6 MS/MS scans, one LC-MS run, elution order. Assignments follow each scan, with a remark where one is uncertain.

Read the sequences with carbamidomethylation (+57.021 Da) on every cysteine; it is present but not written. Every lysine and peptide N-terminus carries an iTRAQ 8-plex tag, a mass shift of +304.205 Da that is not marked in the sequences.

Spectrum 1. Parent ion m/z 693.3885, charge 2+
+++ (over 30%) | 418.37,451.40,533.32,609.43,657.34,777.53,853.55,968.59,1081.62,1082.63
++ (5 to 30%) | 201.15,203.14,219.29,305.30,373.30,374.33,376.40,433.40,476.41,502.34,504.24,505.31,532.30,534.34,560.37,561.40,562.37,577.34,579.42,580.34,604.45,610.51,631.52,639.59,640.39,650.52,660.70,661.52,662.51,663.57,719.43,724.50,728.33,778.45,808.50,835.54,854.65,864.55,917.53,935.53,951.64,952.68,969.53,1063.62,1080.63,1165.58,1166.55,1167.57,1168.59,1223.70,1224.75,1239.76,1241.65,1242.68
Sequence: LDEDSAK (prob. 90%)
Mods: only the fixed ones
Chemical formula: C45[13C]14H100N14[15N]2O21
Calculated mass: 1384.7659 Da
Observed mass: 1384.762 Da
Residues the ladder does not order: none
Annotation:
ion	m/z
b1	418.37
y1-H2O	433.40
y1	451.40
a2 or y2-NH3	505.31
b2	533.32
b2 isotope	534.34
y3	609.43
y3 isotope	610.51
b3	662.51
b3 isotope	663.57
y4	724.50
b4	777.53
b4 isotope	778.45
y5-H2O	835.54
y5	853.55
y5 isotope	854.65
b5	864.55
b6-H2O	917.53
b6	935.53
y6	968.59
y6 isotope	969.53

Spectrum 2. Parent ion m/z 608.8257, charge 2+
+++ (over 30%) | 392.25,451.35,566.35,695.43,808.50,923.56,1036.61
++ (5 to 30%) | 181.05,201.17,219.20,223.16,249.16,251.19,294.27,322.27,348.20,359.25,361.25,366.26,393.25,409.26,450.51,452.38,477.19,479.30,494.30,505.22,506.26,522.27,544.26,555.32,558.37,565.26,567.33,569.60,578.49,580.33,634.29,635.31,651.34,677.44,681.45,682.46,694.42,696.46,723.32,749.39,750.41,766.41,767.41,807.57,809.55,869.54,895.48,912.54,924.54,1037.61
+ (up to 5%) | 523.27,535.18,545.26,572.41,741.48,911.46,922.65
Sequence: no peptide assigned
Observed mass: 1215.637 Da

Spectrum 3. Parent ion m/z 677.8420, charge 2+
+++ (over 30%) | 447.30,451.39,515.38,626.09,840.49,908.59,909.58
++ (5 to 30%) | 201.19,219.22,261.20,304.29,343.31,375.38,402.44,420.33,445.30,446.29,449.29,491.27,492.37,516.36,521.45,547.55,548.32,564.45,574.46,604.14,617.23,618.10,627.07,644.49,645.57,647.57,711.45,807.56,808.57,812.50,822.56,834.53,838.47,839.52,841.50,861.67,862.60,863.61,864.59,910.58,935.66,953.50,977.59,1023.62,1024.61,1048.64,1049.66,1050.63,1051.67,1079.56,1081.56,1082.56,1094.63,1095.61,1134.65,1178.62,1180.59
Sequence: no reliable match
Observed mass: 1353.669 Da

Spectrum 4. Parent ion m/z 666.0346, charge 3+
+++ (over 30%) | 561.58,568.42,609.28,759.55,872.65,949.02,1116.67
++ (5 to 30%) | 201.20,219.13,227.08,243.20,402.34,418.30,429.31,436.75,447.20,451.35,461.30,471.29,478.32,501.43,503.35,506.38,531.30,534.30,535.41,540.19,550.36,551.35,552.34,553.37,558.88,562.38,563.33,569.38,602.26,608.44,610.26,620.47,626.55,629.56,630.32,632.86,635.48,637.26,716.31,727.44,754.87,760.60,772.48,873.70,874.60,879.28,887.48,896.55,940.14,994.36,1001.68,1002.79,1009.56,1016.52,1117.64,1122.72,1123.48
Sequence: unidentified
Observed mass: 1995.082 Da

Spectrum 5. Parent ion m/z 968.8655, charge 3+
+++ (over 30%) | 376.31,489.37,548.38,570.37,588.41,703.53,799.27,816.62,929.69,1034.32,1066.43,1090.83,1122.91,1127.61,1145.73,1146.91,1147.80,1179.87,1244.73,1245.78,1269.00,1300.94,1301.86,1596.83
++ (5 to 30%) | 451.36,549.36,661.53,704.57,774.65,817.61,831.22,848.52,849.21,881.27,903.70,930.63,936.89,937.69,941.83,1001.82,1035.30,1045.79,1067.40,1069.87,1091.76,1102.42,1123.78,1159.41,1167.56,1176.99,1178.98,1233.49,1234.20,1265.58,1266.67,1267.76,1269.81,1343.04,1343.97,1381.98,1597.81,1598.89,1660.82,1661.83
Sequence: unidentified
Observed mass: 2903.575 Da

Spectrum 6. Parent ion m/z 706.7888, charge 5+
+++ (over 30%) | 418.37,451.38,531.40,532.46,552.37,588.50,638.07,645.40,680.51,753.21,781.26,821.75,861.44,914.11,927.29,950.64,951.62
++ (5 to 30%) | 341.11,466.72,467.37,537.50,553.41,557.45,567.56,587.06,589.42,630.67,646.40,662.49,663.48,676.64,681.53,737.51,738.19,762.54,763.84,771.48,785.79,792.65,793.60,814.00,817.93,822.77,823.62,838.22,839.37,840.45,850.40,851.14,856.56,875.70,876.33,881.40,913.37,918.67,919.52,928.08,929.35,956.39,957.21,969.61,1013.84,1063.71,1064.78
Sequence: unidentified
Observed mass: 3528.908 Da

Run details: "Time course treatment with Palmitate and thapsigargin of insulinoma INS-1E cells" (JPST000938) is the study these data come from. The biological source of the sample is Rattus rattus. Recorded for this sample: material: INS-1E insulinoma cells; strain: INS-1E. The digestion used trypsin. How were the spectra acquired? On LTQ Orbitrap Velos, using CID. Fragment m/z values are accurate only to about 0.5.